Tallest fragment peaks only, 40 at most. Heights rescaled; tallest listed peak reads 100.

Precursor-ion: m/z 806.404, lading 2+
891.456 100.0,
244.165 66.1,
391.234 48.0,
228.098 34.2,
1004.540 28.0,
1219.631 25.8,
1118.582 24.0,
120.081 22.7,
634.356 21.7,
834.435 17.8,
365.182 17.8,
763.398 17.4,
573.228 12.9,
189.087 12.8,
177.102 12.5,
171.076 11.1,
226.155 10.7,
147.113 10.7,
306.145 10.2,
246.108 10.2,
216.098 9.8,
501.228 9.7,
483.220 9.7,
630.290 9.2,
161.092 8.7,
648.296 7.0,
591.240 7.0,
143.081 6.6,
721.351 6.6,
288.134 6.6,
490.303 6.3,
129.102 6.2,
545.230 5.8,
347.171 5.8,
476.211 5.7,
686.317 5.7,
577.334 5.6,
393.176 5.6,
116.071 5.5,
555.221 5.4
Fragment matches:
  147.113 y1 +K
  244.165 y2 +P
  391.234 y3 +F
  490.303 y4 +V
  577.334 y5 +S
  634.356 y6 +G
  763.398 y7 +E
  834.435 y8 +A
  891.456 y9 +G
  1004.540 y10 +L
  1118.582 y11 +N
  1219.631 y12 +T
  189.087 b2 +ST
  246.108 b3 +G
  393.176 b4 +F
  721.351 b7 +TNL
  129.102 y1-18
  226.155 y2-18
  171.076 b2-18
  228.098 b3-18
  476.211 b5-18
  591.240 b6-17
  161.092 a2
  365.182 a4
  216.098 int. TN
  288.134 int. TGF-18
  306.145 int. TGF
  120.081 Imm-F
Peptide candidates:
* STGFTNLGAEGSVFPK, 99%
Modifications: none | Molecular formula: C72H110N18O24 | Theoretical neutral mass: 1610.7940 Da | Intensity explained: 85% | Neutral mass: 1610.793 Da | Order taken from the database: S1-T2

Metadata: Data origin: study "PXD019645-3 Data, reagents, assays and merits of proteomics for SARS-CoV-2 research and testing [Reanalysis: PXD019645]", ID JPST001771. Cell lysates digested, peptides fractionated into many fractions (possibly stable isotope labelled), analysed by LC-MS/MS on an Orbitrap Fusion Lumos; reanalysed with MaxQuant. Conditions of this sample: material: cells. Protease used: trypsin. The data come from Orbitrap Fusion Lumos.